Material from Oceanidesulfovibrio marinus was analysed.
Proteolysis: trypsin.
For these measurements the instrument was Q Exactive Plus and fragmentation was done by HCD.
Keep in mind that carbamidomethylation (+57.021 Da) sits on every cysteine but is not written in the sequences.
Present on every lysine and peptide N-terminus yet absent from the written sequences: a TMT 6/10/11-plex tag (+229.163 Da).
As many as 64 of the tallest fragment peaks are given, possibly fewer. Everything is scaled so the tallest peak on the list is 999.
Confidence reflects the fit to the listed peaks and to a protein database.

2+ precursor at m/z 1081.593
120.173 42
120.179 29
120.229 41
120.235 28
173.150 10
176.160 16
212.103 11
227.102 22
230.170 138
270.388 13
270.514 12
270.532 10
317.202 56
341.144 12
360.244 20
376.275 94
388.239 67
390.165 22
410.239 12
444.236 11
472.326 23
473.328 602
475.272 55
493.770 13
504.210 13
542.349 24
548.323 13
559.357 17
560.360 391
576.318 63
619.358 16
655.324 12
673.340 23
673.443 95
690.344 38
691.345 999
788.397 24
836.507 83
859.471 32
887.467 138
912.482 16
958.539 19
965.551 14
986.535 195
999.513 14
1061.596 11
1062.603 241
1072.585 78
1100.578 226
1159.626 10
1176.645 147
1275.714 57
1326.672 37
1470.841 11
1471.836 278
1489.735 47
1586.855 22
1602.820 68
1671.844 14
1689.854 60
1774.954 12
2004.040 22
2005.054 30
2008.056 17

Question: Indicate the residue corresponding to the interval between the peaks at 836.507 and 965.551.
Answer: Between the peaks lies a gap of 129.044, matching glutamate (E), for which the residue mass is 129.043.

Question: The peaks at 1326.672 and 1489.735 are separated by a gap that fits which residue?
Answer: A difference of 163.063 is observed; it matches tyrosine (Y), residue mass 163.063.

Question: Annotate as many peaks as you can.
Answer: 212.10 -> internal NP | 227.10 -> internal PE | 230.17 -> cleaved tag | 317.20 -> b(1) | 341.14 -> internal NPE | 360.24 -> a(2) | 376.28 -> y(1) | 388.24 -> b(2) | 390.17 -> internal PEY | 410.24 -> internal PVVN | 473.33 -> y(2) | 475.27 -> b(3) | 504.21 -> internal NPEY | 542.35 -> y(3)-H2O | 548.32 -> a(4) | 560.36 -> y(3) | 576.32 -> b(4) | 673.34 -> b(5)-H2O | 673.44 -> y(4) | 691.35 -> b(5) | 788.40 -> b(6) | 836.51 -> y(5) | 859.47 -> a(7) | 887.47 -> b(7) | 958.54 -> a(8) | 965.55 -> y(6) | 986.54 -> b(8) | 1062.60 -> y(7) | 1072.59 -> prec-H2O++ | 1100.58 -> b(9) | 1159.63 -> y(8)-NH3 | 1176.65 -> y(8) | 1275.71 -> y(9) | 1326.67 -> b(11) | 1471.84 -> y(11) | 1489.74 -> b(12) | 1586.86 -> y(12) | 1602.82 -> b(13) | 1671.84 -> b(14)-H2O | 1689.85 -> b(14) | 1774.95 -> y(14)

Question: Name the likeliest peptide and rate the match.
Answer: SASTDPVVNPEYISPK
Estimated confidence: confident, 99%
Could also be: none

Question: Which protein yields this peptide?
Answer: Adenylyl-sulfate reductase subunit alpha (DQK91_00230, A0A6P1ZPA3), residues 523 to 538.

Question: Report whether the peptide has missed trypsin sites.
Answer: No, none.

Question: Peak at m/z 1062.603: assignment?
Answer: m/z 1062.603 is labelled y(7), which refers to the last 7 residues (PEYISPK), charge 1+.

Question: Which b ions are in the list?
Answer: b1, b2, b3, b4, b5, b6, b7, b8, b9, b11, b12, b13 and b14.